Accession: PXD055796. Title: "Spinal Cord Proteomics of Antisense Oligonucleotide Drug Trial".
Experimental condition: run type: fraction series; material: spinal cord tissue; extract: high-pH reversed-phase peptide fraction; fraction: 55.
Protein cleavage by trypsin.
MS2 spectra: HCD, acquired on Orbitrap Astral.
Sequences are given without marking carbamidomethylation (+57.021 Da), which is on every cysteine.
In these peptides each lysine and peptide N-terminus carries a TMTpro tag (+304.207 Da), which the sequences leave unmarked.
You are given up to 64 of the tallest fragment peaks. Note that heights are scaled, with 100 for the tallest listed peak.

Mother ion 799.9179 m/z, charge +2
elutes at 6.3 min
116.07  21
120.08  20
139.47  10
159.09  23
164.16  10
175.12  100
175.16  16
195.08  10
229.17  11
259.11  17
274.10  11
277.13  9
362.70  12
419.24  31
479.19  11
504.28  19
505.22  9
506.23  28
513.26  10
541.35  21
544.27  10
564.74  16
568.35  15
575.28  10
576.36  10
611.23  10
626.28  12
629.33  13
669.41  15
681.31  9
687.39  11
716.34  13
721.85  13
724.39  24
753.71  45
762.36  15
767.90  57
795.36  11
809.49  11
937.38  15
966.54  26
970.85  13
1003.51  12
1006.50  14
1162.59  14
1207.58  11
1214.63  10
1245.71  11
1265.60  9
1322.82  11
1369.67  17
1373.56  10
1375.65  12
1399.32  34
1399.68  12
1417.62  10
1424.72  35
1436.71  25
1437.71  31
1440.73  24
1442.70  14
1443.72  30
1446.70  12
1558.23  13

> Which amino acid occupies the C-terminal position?
Arginine (R)

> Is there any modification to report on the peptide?
Nope.

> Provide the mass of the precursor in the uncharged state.
A neutral mass of 1597.821 Da follows from (m/z − 1.00728) × 2.

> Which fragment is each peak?
* 175.12 = y1
* 504.28 = y4
* 762.36 = y6
* 1003.51 = y8
* 1207.58 = y10
* 724.39 = b4
* 966.54 = b6
* 1424.72 = b10
* 568.35 = a3
* 120.08 = imm F

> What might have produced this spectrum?
SGFQIEETIDR
Conf.: 0.99